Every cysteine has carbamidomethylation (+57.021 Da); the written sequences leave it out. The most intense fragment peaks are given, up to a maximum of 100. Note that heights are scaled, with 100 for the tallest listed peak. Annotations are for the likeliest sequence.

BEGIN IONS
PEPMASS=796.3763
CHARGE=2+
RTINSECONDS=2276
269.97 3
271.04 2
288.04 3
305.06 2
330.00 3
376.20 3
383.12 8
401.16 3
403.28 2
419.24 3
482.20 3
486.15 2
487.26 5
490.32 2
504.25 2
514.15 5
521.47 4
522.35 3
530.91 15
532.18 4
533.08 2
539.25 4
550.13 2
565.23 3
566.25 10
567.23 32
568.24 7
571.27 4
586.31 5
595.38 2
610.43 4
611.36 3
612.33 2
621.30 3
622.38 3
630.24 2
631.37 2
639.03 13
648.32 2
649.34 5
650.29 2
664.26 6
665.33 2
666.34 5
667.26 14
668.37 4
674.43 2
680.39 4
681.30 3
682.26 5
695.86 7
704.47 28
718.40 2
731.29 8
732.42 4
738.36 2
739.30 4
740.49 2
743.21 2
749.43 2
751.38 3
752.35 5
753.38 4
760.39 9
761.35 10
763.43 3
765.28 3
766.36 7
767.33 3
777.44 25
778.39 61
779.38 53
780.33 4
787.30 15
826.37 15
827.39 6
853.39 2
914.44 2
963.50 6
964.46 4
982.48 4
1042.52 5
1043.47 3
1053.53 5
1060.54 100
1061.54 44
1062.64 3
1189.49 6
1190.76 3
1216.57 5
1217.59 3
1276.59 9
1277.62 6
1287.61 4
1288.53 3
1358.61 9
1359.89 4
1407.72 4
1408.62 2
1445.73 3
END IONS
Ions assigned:
mz,ion
376.20,y4
539.25,y5 +Y
610.43,y6 +A
739.30,y7 +E
826.37,y8 +S
963.50,y9 +H
1060.54,y10 +P
530.91,y10(2+)
1189.49,y11 +E
1276.59,y12 +S
639.03,y12(2+)
1407.72,y13 +M
704.47,y13(2+)
761.35,y14(2+) +L
403.28,b4
532.18,b5 +E
766.36,b7 +PH
853.39,b8 +S
982.48,b9 +E
1053.53,b10 +A
1216.57,b11 +Y
1287.61,b12 +A
1358.61,b13 +A
1445.73,b14 +S
1042.52,y10-18
514.15,b5-18
504.25,a5
738.36,a7
787.30,prec-18(2+)
740.49,y7 isotope
767.33,b7 isotope
827.39,y8 isotope
1061.54,y10 isotope
1217.59,b11 isotope
1277.62,y12 isotope
1288.53,b12 isotope
1408.62,y13 isotope
Potential peptides:
#1 ALMSEPHSEAYAASK | 99%
Modifications: none
Explained intensity: 48%
Bonds covered: 14 of 14
From protein: 3-ketoacyl-ACP reductase (HNR31_000995, A0A7W0BY41)
Location: 145-159
Taxon: Thermaerobacillus caldiproteolyticus

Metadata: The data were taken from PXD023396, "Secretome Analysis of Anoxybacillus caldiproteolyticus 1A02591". The sample under study is from Thermaerobacillus caldiproteolyticus. Enzyme: trypsin. These are CID spectra acquired on LTQ Orbitrap Elite. Fragment m/z values are accurate only to about 0.5.